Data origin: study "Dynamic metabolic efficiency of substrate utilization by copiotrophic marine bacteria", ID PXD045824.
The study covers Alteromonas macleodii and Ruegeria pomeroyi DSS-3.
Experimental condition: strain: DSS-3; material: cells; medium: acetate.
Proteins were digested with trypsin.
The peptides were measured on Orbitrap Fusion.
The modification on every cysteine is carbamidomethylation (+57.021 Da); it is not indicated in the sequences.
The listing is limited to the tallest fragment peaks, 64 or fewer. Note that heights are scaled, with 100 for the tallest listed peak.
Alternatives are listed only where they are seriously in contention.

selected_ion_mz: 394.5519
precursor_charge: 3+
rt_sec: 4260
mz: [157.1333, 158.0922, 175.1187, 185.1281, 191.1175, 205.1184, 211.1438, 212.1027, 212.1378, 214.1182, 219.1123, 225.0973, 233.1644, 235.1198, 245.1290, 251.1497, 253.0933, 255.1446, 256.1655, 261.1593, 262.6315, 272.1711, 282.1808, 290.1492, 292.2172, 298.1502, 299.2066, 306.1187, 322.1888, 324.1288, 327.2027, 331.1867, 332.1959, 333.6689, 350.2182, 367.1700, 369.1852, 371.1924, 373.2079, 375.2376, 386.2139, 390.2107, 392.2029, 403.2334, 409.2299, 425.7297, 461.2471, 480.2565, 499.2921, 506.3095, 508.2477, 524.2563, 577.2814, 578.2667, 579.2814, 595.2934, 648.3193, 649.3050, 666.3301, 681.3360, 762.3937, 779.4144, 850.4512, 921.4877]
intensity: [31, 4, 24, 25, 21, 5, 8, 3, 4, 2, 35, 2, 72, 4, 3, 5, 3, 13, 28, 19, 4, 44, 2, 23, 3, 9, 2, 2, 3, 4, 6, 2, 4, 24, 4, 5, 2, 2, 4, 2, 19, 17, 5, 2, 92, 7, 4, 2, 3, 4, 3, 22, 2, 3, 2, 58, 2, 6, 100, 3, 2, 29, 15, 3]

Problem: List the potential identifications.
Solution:
1. LFAALAADHPR, probability 99%

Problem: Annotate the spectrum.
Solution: 157.1333 = internal AL-CO, 158.0922 = y1-NH3, 175.1187 = y1, 185.1281 = internal AL, 191.1175 = internal FA-CO, 205.1184 = y3²⁺, 219.1123 = internal FA, 225.0973 = internal DH-CO, 233.1644 = a2, 235.1198 = internal HP, 253.0933 = internal DH, 255.1446 = y2-NH3, 256.1655 = internal AAL, 261.1593 = b2, 262.6315 = y4²⁺, 272.1711 = y2, 290.1492 = internal FAA, 298.1502 = y5²⁺, 324.1288 = internal ADH, 327.2027 = internal AALA, 332.1959 = b3, 333.6689 = y6²⁺, 371.1924 = internal LAAD, 375.2376 = a4, 390.2107 = y7²⁺, 392.2029 = y3-NH3, 403.2334 = b4, 409.2299 = y3, 425.7297 = y8²⁺, 461.2471 = y9²⁺, 524.2563 = y4, 577.2814 = y5-H2O, 578.2667 = y5-NH3, 595.2934 = y5, 648.3193 = y6-H2O, 649.3050 = y6-NH3, 666.3301 = y6, 762.3937 = y7-NH3, 779.4144 = y7, 850.4512 = y8, 921.4877 = y9

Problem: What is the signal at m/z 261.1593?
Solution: m/z: 261.1593 | Ion: b2 | Description: the first 2 residues (LF), charge 1+